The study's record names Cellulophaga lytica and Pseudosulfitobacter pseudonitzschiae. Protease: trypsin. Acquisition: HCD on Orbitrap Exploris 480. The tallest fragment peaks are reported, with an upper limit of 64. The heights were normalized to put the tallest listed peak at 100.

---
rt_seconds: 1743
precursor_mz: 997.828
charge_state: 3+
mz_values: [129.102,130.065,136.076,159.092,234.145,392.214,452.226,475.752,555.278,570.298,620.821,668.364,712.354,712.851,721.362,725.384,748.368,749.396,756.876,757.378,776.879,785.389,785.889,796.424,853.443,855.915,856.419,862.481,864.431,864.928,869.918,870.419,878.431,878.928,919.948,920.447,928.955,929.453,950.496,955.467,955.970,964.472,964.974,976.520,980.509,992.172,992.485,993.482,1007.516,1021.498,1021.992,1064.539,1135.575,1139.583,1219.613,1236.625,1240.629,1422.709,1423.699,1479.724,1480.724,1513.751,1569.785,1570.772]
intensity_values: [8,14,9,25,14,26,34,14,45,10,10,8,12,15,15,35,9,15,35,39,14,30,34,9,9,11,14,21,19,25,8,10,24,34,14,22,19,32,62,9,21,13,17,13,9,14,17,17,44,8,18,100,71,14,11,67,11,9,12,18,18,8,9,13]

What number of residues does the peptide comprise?
It contains 30 residues.

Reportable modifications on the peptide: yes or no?
No reportable modification.

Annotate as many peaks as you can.
234.145	y2
392.214	y4
555.278	y5
668.364	y6
725.384	y7
796.424	y8
853.443	y9
950.496	y10
475.752	y10++
1007.516	y11
1064.539	y12
1135.575	y13
1236.625	y14
1422.709	y15
1479.724	y16
452.226	b4
749.396	b7
862.481	b8
976.520	b9
1139.583	b10
570.298	b10++
1240.629	b11
620.821	b11++
721.362	b13++
756.876	b14++
785.389	b15++
878.431	b16++
928.955	b17++
964.472	b18++
1021.498	b20++
129.102	y1-H2O
1423.699	b13-H2O
712.354	b13-H2O++
712.851	b13-NH3++
748.368	b14-NH3++
776.879	b15-NH3++
869.918	b16-NH3++
919.948	b17-H2O++
920.447	b17-NH3++
955.467	b18-H2O++
136.076	Imm-Y
757.378	b14++ isotope
785.889	b15++ isotope
870.419	b16-NH3++ isotope
878.928	b16++ isotope
929.453	b17++ isotope
955.970	b18-H2O++ isotope
964.974	b18++ isotope
1021.992	b20++ isotope
1480.724	y16 isotope

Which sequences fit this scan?
KGEHPSIINYTSNAGWTAGGPGAGIYGTSK 99%